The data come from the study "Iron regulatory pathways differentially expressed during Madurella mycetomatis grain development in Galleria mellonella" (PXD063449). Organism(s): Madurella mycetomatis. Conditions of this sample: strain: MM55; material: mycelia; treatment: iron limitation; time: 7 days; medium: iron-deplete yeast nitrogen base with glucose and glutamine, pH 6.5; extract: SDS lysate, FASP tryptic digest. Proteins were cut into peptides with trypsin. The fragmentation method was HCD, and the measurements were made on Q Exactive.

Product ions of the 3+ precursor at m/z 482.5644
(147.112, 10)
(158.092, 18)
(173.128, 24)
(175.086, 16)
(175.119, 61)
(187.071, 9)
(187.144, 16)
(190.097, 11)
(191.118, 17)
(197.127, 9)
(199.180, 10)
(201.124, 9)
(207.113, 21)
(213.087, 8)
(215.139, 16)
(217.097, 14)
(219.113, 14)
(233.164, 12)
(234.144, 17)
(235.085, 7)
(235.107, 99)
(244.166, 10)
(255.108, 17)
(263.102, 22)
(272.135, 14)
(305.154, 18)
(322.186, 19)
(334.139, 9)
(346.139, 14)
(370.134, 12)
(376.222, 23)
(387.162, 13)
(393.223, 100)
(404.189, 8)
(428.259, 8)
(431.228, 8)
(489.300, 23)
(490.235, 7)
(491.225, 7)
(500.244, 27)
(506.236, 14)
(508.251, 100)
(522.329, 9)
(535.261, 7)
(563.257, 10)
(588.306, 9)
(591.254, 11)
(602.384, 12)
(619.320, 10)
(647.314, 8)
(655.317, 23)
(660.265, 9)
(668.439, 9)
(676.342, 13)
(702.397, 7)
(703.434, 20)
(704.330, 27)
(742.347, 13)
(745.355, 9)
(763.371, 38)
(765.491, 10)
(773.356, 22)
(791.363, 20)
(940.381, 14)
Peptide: IDRDFGSFDAFR 0.99
Molecular formula: C65H92N18O20
Share of listed intensity explained: 45%
From protein: Superoxide dismutase (MMYC01_204721, A0A175W7X9)
Protein's organism: Madurella mycetomatis
Observed mass: 1444.671 Da
Specificity: one end was not made by the enzyme
Residues whose order the peaks leave open: I1-D4
Peak assignments: 175.119: y1; 322.186: y2; 393.223: y3; 508.251: y4; 655.317: y5; 742.347: y6; 500.244: b4; 647.314: b5; 704.330: b6; 791.363: b7; 158.092: y1-NH3; 490.235: y4-H2O; 491.225: y4-NH3; 773.356: b7-H2O; 201.124: a2; 619.320: a5; 676.342: a6; 763.371: a7; 334.139: internal-FDA; 387.162: internal-DRD